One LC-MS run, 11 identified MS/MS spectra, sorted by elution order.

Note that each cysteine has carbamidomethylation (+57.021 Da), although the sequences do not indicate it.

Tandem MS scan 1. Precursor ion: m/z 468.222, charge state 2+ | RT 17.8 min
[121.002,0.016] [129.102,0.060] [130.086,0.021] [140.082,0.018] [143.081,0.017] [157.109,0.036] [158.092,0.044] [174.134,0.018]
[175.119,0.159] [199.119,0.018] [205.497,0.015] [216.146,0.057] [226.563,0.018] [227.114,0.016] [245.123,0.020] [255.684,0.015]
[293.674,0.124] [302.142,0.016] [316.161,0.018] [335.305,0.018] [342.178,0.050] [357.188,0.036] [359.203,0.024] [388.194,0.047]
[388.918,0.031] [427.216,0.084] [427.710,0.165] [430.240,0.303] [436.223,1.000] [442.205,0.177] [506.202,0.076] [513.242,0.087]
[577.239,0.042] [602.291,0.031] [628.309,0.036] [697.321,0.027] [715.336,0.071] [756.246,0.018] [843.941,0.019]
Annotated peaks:
y1: 175.119
y3: 359.203
y4: 430.240
b4: 506.202
b5: 577.239
y1-H2O: 157.109
y1-NH3: 158.092
y2-NH3: 245.123
y3-NH3: 342.178
y6-CH4SO: 628.309
y7-CH4SO: 715.336
b2-NH3: 227.114
b4-CH4SO: 442.205
b5-CH4SO: 513.242
b7-CH4SO: 697.321
a2: 216.146
precursor-CH4SO^2: 436.223
Best hit: RSM(ox)DAPSR
Estimated confidence: 0.90
Elemental formula: C35H62N14O14S
Theoretical neutral mass: 934.4291 Da
Backbone bonds with an ion: 3 of 7
Protein's organism: Homo sapiens
Residues the ladder does not order: R1-D4, P6-S7

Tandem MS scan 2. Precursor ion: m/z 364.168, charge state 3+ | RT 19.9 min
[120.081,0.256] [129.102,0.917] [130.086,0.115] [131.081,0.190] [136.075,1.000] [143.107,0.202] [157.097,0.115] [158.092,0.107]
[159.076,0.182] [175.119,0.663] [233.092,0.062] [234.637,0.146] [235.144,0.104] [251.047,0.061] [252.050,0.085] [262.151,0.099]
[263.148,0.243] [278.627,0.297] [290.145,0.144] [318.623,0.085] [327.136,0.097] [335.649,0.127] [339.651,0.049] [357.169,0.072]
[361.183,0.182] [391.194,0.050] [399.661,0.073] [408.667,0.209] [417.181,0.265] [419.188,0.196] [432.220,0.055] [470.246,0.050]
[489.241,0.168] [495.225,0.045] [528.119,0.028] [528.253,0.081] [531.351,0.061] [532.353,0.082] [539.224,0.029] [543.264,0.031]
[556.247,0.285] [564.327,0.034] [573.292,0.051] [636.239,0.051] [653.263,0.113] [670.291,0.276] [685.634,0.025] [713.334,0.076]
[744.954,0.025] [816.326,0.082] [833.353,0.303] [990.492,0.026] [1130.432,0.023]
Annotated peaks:
y1: 175.119
y2: 290.145
y3: 419.188
y4: 556.247
y4^2: 278.627
y5: 670.291
y5^2: 335.649
y6: 833.353
y6^2: 417.181
y8^2: 495.225
b2: 159.076
y1-NH3: 158.092
y4-NH3: 539.224
y5-NH3: 653.263
y5-NH3^2: 327.136
y6-NH3: 816.326
y6-NH3^2: 408.667
a2: 131.081
int(GV-CO): 129.102
int(GV): 157.097
Imm-Y: 136.075
Best hit: TGVYNHEDR
Estimated confidence: 0.99
Elemental formula: C45H67N15O17
Theoretical neutral mass: 1089.4839 Da
Backbone bonds with an ion: 8 of 8
Residues the ladder does not order: none

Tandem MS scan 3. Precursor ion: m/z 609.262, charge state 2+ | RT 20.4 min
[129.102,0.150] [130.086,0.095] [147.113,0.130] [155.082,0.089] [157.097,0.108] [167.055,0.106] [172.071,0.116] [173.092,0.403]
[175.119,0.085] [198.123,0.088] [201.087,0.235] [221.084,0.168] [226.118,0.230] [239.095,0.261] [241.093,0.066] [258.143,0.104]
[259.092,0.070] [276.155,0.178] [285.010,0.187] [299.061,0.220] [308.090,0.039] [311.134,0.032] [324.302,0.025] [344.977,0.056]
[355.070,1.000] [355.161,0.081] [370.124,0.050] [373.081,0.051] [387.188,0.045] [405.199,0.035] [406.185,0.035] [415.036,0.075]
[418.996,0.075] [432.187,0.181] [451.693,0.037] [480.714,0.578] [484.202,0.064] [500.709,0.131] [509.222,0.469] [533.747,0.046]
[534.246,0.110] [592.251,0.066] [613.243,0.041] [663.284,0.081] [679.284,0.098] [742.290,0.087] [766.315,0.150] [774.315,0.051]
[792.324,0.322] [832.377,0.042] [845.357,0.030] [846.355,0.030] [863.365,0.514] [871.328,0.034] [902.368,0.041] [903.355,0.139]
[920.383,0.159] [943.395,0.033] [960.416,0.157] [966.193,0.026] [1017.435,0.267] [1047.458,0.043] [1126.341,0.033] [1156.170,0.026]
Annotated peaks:
y1: 147.113
y2: 276.155
y3: 405.199
y5: 663.284
y6: 792.324
y7: 920.383
y8: 1017.435
y8^2: 509.222
b2: 201.087
y1-H2O: 129.102
y1-NH3: 130.086
y2-H2O: 258.143
y3-H2O: 387.188
y6-H2O: 774.315
y7-H2O: 902.368
y7-NH3: 903.355
y7-H2O^2: 451.693
y8-NH3^2: 500.709
a2: 173.092
int(EPQ): 355.161
int(EPQE): 484.202
int(PQEEE): 613.243
int(PQEEEE): 742.290
Best hit: AEPQEEEEEK
Estimated confidence: 0.99
Elemental formula: C49H76N12O24
Theoretical neutral mass: 1216.5095 Da
Backbone bonds with an ion: 7 of 9
Protein's organism: Homo sapiens
Residues the ladder does not order: A1-E2

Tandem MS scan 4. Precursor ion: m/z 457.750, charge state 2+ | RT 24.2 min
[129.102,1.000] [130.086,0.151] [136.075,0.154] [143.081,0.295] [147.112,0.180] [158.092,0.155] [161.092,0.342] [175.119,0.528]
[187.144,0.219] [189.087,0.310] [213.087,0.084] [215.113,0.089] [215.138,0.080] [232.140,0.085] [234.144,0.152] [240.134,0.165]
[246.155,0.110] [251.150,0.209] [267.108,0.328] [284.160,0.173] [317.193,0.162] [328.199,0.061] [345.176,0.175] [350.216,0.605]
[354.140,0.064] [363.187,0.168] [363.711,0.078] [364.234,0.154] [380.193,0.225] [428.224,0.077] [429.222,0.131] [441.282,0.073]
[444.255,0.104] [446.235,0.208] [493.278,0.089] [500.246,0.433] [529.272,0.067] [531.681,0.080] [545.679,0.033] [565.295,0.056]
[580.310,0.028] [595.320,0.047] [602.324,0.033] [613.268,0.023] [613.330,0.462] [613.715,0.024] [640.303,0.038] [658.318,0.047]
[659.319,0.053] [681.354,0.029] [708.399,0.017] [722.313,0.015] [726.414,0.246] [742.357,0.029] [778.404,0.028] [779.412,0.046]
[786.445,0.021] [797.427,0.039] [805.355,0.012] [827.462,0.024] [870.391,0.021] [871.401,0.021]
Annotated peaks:
y1: 147.112
y2: 234.144
y3: 363.187
y4: 500.246
y5: 613.330
y6: 726.414
y6^2: 363.711
y7: 827.462
b2: 189.087
b6: 681.354
y1-H2O: 129.102
y1-NH3: 130.086
y3-H2O: 345.176
y5-H2O: 595.320
y6-H2O: 708.399
b3-H2O: 284.160
a2: 161.092
int(HES): 354.140
int(ILH): 364.234
int(LHE): 380.193
int(ILHE): 493.278
Best hit: STILHESK
Estimated confidence: 0.99
Elemental formula: C39H67N11O14
Theoretical neutral mass: 913.4869 Da
Backbone bonds with an ion: 7 of 7
Residues the ladder does not order: none

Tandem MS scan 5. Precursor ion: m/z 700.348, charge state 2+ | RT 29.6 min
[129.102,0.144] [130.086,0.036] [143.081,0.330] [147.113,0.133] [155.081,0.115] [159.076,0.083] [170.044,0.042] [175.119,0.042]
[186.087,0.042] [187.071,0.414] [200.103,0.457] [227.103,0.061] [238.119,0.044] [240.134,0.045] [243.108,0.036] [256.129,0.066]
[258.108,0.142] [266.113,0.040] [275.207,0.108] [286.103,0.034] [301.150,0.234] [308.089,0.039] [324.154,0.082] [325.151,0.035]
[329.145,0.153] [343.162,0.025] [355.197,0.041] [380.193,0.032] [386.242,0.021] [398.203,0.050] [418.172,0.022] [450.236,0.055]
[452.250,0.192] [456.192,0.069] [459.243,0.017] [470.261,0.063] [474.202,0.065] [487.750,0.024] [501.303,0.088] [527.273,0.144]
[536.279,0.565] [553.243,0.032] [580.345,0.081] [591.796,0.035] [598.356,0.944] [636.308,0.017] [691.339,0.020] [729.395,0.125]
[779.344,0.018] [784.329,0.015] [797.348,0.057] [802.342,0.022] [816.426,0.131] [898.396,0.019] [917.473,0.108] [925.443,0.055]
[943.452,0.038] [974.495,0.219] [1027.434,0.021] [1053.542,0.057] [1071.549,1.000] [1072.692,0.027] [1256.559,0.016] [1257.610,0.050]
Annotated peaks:
y1: 147.113
y2: 275.207
y4: 501.303
y5: 598.356
y6: 729.395
y7: 816.426
y8: 917.473
y8^2: 459.243
y9: 974.495
y9^2: 487.750
y10: 1071.549
y10^2: 536.279
y12: 1257.610
b2: 143.081
b3: 200.103
b4: 329.145
b9: 802.342
y1-H2O: 129.102
y1-NH3: 130.086
y3-H2O: 386.242
y5-H2O: 580.345
y8-H2O^2: 450.236
y10-H2O: 1053.542
y10-H2O^2: 527.273
y11-H2O^2: 591.796
b9-H2O: 784.329
a4: 301.150
precursor-H2O^2: 691.339
int(PG): 155.081
int(GT): 159.076
int(GE): 187.071
int(EP): 227.103
int(PGT-H2O): 238.119
int(PGT): 256.129
int(AGE): 258.108
int(PPE): 324.154
int(PGTS): 343.162
int(PEK): 355.197
int(PPEK): 452.250
int(PGTSM): 474.202
Best hit: AAGEPGTSMPPEKK
Estimated confidence: 0.99
Elemental formula: C59H98N16O21S
Theoretical neutral mass: 1398.6813 Da
Backbone bonds with an ion: 11 of 13
Residues the ladder does not order: P11-E12

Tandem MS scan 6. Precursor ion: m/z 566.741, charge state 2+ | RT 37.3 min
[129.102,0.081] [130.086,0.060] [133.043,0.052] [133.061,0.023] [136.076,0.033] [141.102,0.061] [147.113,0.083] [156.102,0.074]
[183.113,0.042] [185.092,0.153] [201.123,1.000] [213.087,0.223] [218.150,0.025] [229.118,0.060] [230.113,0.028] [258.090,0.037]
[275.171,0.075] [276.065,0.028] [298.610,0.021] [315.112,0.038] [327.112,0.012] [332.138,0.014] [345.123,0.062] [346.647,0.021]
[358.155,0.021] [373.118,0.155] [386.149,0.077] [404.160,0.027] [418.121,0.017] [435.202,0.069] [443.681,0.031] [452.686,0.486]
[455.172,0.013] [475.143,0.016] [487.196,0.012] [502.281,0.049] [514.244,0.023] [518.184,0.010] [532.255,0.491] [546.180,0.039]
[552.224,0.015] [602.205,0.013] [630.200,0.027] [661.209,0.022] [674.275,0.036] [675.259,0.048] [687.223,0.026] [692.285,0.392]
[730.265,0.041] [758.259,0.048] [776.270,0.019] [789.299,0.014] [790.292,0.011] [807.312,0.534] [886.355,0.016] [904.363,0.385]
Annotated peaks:
y1: 147.113
y2: 218.150
y3: 275.171
y4: 435.202
y5: 532.255
y6: 692.285
y6^2: 346.647
y7: 807.312
y7^2: 404.160
y8: 904.363
y8^2: 452.686
b2: 229.118
y1-H2O: 129.102
y1-NH3: 130.086
y6-NH3: 675.259
y7-H2O: 789.299
y7-NH3: 790.292
y8-H2O: 886.355
y8-H2O^2: 443.681
a2: 201.123
int(PD-CO): 185.092
int(PD): 213.087
int(CP): 258.090
int(DC): 276.065
int(PCG): 315.112
int(PDC): 373.118
int(PCGA): 386.149
int(CPC): 418.121
int(CPCG): 475.143
int(PDCPC): 630.200
int(PDCPCG): 687.223
Imm-C(cam): 133.043
Best hit: DIPDCPCGAK
Estimated confidence: 0.99
Elemental formula: C45H73N13O17S2
Theoretical neutral mass: 1131.4689 Da
Backbone bonds with an ion: 8 of 9
Residues the ladder does not order: D1-I2

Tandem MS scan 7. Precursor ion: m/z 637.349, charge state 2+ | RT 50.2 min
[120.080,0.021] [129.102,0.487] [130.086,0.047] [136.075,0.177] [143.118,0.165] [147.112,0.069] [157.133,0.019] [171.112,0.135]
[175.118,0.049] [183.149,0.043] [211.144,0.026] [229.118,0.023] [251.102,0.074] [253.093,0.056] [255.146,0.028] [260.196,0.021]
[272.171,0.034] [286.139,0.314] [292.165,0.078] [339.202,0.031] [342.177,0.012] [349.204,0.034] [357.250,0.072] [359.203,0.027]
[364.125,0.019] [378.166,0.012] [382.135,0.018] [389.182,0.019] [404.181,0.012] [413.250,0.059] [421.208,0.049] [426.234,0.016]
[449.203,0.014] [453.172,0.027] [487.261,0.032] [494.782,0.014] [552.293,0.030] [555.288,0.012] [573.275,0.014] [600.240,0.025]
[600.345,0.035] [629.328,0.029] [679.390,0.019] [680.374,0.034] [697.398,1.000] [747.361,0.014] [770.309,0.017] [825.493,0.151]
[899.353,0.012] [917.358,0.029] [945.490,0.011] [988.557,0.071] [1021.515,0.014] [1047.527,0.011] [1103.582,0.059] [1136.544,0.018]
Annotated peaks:
y1: 175.118
y2: 272.171
y3: 359.203
y4: 487.261
y5: 600.345
y6: 697.398
y6^2: 349.204
y7: 825.493
y7^2: 413.250
y8: 988.557
y8^2: 494.782
y9: 1103.582
y9^2: 552.293
b2: 171.112
b3: 286.139
b4: 449.203
y2-NH3: 255.146
y3-NH3: 342.177
y5-NH3^2: 292.165
y6-H2O: 679.390
y6-NH3: 680.374
a2: 143.118
a4: 421.208
int(PI-CO): 183.149
int(PI): 211.144
int(LD): 229.118
int(PIQ): 339.202
int(PIQS): 426.234
Imm-Y: 136.075
Best hit: GLDYKPIQSPR
Estimated confidence: 0.99
Elemental formula: C57H92N16O17
Theoretical neutral mass: 1272.6826 Da
Backbone bonds with an ion: 9 of 10
Residues the ladder does not order: G1-L2
Probably co-isolated: HDEAFSTEPLK, 2+, precursor 637.31. Ions: y1 147.112, b2 253.093, y2 260.196, y3 357.250, b3 382.135, b4 453.172, b5 600.240, b8 917.358, y9 1021.515, y10 1136.544

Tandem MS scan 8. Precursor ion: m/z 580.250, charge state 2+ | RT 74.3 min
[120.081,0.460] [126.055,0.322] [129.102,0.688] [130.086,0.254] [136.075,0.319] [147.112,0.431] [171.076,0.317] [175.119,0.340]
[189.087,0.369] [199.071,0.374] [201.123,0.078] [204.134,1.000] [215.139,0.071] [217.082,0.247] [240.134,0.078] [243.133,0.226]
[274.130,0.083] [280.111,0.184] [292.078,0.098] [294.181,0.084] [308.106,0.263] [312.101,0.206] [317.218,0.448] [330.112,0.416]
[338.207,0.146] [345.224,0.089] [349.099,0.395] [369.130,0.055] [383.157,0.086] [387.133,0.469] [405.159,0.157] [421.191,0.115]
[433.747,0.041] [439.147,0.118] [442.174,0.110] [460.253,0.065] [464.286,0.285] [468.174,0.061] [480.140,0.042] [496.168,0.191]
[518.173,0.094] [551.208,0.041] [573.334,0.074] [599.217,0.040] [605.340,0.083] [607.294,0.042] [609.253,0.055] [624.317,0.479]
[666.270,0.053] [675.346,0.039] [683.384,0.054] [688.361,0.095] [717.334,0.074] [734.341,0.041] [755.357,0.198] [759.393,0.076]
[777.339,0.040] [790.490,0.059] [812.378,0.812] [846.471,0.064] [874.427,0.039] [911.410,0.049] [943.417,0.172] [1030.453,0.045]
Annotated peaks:
y1: 147.112
y2: 204.134
y3: 317.218
y4: 464.286
y5: 624.317
y6: 755.357
y7: 812.378
y8: 943.417
y9: 1030.453
b2: 217.082
y1-H2O: 129.102
y1-NH3: 130.086
y5-NH3: 607.294
b2-H2O: 199.071
b3-H2O: 330.112
b4-H2O: 387.133
b5-H2O: 518.173
a2: 189.087
int(CF-CO): 280.111
int(MC): 292.078
int(CF): 308.106
int(GMC): 349.099
int(CFI): 421.191
int(MCF): 439.147
int(MGMC): 480.140
int(GMCF): 496.168
Imm-F: 120.081
Best hit: ESMGMCFIGK
Estimated confidence: 0.99
Elemental formula: C48H78N12O15S3
Theoretical neutral mass: 1158.4872 Da
Backbone bonds with an ion: 9 of 9
Protein's organism: Homo sapiens
Residues the ladder does not order: none

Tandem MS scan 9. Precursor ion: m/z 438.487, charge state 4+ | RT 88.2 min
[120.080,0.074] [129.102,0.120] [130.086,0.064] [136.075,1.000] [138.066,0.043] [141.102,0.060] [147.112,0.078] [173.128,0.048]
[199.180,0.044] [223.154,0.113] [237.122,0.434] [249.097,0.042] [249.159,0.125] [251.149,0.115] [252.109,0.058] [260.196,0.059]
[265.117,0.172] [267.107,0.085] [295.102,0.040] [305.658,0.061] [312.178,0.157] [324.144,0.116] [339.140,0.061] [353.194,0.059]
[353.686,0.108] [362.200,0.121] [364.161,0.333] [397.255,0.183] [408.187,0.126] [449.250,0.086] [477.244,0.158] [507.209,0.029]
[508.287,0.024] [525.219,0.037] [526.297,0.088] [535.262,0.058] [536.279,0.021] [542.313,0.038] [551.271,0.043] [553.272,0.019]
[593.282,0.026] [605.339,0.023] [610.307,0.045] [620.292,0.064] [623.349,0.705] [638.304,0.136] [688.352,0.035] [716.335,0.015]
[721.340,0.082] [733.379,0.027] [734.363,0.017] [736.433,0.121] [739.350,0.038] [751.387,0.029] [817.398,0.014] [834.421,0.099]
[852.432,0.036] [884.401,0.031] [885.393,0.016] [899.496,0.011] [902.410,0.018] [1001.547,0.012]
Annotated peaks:
y1: 147.112
y2: 260.196
y3: 397.255
y4: 526.297
y5: 623.349
y5^2: 312.178
y6: 736.433
y7: 899.496
b4: 551.271
b5: 638.304
b6: 751.387
b7: 852.432
y1-H2O: 129.102
y1-NH3: 130.086
y4-H2O: 508.287
y5-H2O: 605.339
b5-H2O: 620.292
b6-H2O: 733.379
b6-NH3: 734.363
b7-H2O: 834.421
a5: 610.307
int(HI-CO): 223.154
int(TY-CO): 237.122
int(EH-H2O): 249.097
int(HI): 251.149
int(HN): 252.109
int(TY): 265.117
int(EH): 267.107
int(WH): 324.144
int(HNS): 339.140
int(PEH): 364.161
int(IPEH): 477.244
int(WHNS): 525.219
Imm-Y: 136.075
Best hit: LWHNSITYIPEHIK
Estimated confidence: 0.99
Elemental formula: C83H123N21O21
Theoretical neutral mass: 1749.9202 Da
Backbone bonds with an ion: 10 of 13
Protein's organism: Homo sapiens
Residues the ladder does not order: L1-N4

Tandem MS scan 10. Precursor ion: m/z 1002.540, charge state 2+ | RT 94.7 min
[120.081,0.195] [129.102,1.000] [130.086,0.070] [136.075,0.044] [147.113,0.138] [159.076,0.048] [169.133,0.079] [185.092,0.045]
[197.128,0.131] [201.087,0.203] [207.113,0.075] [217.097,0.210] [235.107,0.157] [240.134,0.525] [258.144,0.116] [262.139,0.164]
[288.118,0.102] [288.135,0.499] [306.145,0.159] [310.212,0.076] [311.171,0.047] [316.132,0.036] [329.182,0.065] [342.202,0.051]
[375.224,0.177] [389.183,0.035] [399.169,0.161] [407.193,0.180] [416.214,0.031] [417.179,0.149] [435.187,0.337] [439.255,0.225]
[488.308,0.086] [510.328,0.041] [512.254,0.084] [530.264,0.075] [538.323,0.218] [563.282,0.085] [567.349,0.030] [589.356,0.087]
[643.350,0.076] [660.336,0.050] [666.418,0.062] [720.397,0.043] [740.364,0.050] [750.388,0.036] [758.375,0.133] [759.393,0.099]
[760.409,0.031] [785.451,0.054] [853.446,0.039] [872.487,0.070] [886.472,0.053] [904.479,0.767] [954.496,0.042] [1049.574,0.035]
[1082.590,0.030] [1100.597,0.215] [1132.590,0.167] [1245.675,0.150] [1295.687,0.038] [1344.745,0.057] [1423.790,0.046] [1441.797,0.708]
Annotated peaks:
y1: 147.113
y2: 262.139
y3: 375.224
y4: 488.308
y5: 589.356
y6: 720.397
y8: 904.479
y10: 1132.590
y11: 1245.675
y12: 1344.745
y13: 1441.797
y14^2: 785.451
b2: 235.107
b3: 306.145
b4: 435.187
b5: 563.282
b6: 660.336
b8: 872.487
b10: 1100.597
y1-H2O: 129.102
y1-NH3: 130.086
y8-H2O: 886.472
y13-H2O: 1423.790
b2-H2O: 217.097
b3-H2O: 288.135
b4-H2O: 417.179
b10-H2O: 1082.590
a2: 207.113
a4: 407.193
int(SA): 159.076
int(PV-CO): 169.133
int(PS): 185.092
int(PV): 197.128
int(AE): 201.087
int(EK-H2O): 240.134
int(EK): 258.144
int(SAE): 288.118
int(PVI): 310.212
int(AEK-H2O): 311.171
int(PSM): 316.132
int(AEK): 329.182
int(VIE): 342.202
int(SAEK): 416.214
int(PVIE): 439.255
int(PSMTI): 530.264
int(PVIEV): 538.323
int(PSMTIL): 643.350
Imm-F: 120.081
Best hit: FSAEKPVIEVPSMTILDK
Estimated confidence: 0.99
Elemental formula: C91H150N20O28S
Theoretical neutral mass: 2003.0649 Da
Backbone bonds with an ion: 14 of 17
Residues the ladder does not order: F1-S2, E9-V10, P11-S12

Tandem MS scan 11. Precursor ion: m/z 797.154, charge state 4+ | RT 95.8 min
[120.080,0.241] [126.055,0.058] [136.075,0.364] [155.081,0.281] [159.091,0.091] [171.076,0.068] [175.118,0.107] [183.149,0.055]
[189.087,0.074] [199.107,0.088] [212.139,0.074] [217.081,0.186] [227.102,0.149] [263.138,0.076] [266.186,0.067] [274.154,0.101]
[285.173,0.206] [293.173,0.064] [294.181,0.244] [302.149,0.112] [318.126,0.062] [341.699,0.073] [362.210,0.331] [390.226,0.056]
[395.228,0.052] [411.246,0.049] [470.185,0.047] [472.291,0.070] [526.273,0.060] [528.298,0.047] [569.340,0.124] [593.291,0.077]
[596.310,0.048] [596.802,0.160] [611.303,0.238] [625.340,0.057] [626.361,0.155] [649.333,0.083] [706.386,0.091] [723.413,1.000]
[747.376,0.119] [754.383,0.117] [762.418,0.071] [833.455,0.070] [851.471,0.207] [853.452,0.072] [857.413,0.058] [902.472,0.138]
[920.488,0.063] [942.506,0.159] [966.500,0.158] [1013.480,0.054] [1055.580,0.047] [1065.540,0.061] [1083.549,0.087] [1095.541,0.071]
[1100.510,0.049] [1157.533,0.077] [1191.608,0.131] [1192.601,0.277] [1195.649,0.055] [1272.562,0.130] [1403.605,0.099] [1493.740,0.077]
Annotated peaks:
y1: 175.118
y4: 472.291
y5: 569.340
y5^2: 285.173
y6: 626.361
y7: 723.413
y7^2: 362.210
y9: 851.471
y12: 1191.608
y12^2: 596.310
b2: 217.081
b3: 318.126
b6: 611.303
y7-NH3: 706.386
y9-H2O: 833.455
b6-H2O: 593.291
a2: 189.087
int(PG): 155.081
int(TP): 199.107
int(PE): 227.102
int(PPV): 294.181
int(PGF): 302.149
int(TPPV): 395.228
int(PPPPPY): 649.333
Imm-F: 120.080
Imm-Y: 136.075
Best hit: SETPPVPPPPPYLASYPGFPENGAPGPPISR
Estimated confidence: 0.90
Elemental formula: C149H217N35O43
Theoretical neutral mass: 3184.5870 Da
Backbone bonds with an ion: 10 of 30
Protein's organism: Homo sapiens
Residues the ladder does not order: S1-E2, P4-V6, P7-F19, P20-N22, G23-A24, P28-S30

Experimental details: Organisms in this study: Homo sapiens and Mus musculus. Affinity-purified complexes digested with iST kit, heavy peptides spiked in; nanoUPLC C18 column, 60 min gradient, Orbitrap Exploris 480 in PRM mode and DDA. The protease used was trypsin. Instrument for these spectra: Orbitrap Exploris 480.